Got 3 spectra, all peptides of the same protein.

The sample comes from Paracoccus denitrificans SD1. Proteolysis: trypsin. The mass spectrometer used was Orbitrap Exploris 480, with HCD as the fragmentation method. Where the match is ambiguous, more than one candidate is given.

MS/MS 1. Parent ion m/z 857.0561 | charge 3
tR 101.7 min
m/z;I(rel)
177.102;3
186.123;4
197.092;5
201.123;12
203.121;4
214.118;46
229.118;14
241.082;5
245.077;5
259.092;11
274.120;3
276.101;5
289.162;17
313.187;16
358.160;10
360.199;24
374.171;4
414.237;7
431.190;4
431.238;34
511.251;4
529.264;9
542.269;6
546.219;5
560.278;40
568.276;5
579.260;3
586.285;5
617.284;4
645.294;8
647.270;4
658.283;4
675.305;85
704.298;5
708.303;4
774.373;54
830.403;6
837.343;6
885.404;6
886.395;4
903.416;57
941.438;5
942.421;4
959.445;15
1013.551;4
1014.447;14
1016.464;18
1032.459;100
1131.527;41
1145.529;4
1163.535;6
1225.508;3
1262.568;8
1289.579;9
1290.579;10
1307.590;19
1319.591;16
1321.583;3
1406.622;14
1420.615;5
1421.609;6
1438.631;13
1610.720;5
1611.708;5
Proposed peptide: VNVTDGPFEGFSGMVEEVDEAANR
P(correct): 99%
Alternatives: -
Matched peaks: y(2) (289.162), y(3) (360.199), y(4) (431.238), y(5) (560.278), y(6) (675.305), y(7) (774.373), y(8) (903.416), y(9) (1032.459), y(10) (1131.527), y(11) (1262.568), y(12) (1319.591), y(13) (1406.622), y(15) (1610.720), b(2) (214.118), b(3) (313.187), b(4) (414.237), b(5) (529.264), b(6) (586.285), b(8) (830.403), b(9) (959.445), b(10) (1016.464), b(11) (1163.535), b(13) (1307.590), b(14) (1438.631), y(5)-H2O (542.269), y(6)-NH3 (658.283), y(8)-H2O (885.404), y(8)-NH3 (886.395), y(9)-H2O (1014.447), b(2)-NH3 (197.092), b(5)-H2O (511.251), b(6)-H2O (568.276), b(9)-H2O (941.438), b(9)-NH3 (942.421), b(11)-H2O (1145.529), b(13)-H2O (1289.579), b(14)-H2O (1420.615), b(14)-NH3 (1421.609), a(2) (186.123), int. VT (201.123), int. VE (229.118), int. EE-H2O (241.082), int. DE (245.077), int. EE (259.092), int. SGM (276.101), int. VEE (358.160), int. PFE (374.171), int. GPFE (431.190), b(13)-H2O 13C (1290.579)

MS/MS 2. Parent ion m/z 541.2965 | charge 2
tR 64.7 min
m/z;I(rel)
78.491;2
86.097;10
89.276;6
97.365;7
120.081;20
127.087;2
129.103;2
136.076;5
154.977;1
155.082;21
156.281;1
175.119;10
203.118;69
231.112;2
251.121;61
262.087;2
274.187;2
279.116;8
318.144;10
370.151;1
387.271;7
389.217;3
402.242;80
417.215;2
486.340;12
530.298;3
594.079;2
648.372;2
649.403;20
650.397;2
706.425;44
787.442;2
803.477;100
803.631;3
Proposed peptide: FMPGYVLVR
P(correct): 99%
Alternatives: -
Matched peaks: y(1) (175.119), y(2) (274.187), y(3) (387.271), y(4) (486.340), y(5) (649.403), y(6) (706.425), y(7) (803.477), y(7)++ (402.242), b(2) (279.116), a(2) (251.121), int. PG-CO (127.087), int. PG (155.082), int. PGY (318.144), int. PGYV (417.215), int. PGYVL (530.298), L/I immonium (86.097), F immonium (120.081), Y immonium (136.076)

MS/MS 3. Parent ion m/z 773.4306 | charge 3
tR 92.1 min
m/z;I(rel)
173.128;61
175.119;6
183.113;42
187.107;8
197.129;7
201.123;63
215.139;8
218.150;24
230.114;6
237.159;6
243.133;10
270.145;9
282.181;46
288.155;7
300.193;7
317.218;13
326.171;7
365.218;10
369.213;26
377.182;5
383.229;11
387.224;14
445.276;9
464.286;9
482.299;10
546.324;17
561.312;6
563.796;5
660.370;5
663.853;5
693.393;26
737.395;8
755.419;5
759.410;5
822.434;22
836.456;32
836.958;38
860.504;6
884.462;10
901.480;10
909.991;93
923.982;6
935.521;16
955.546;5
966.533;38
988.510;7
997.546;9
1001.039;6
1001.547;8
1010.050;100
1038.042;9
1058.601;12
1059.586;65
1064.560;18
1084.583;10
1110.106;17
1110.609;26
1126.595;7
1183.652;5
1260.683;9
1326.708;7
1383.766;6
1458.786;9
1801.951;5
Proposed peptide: VTVSIFGRPTPVELEFTQVAK
P(correct): 99%
Alternatives: -
Matched peaks: y(2) (218.150), y(3) (317.218), y(4) (445.276), y(5) (546.324), y(6) (693.393), y(7) (822.434), y(8) (935.521), y(9) (1064.560), y(11) (1260.683), y(13) (1458.786), y(15)++ (836.456), y(16)++ (909.991), y(17)++ (966.533), y(18)++ (1010.050), y(19)++ (1059.586), y(20)++ (1110.106), b(2) (201.123), b(3) (300.193), b(4) (387.224), b(8) (860.504), b(10) (1058.601), b(13) (1383.766), y(16)-NH3 (1801.951), y(16)-NH3++ (901.480), y(18)-H2O++ (1001.039), b(2)-H2O (183.113), b(3)-H2O (282.181), b(4)-H2O (369.213), b(5)-H2O (482.299), a(2) (173.128), int. VS (187.107), int. PV (197.129), int. EL-CO (215.139), int. TQ (230.114), int. EL (243.133), int. TVS-H2O (270.145), int. TVS (288.155), int. PVE (326.171), int. FTQ (377.182), y(15)++ 13C (836.958), y(18)-H2O++ 13C (1001.547), y(20)++ 13C (1110.609)

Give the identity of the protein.
Transcription termination/antitermination protein NusG (nusG, A1B010).

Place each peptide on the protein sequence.
FMPGYVLVR (60-68), VNVTDGPFEGFSGMVEEVDEAANR (131-154), VTVSIFGRPTPVELEFTQVAK (157-177).

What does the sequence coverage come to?
Coverage = 54/179 residues = 30%.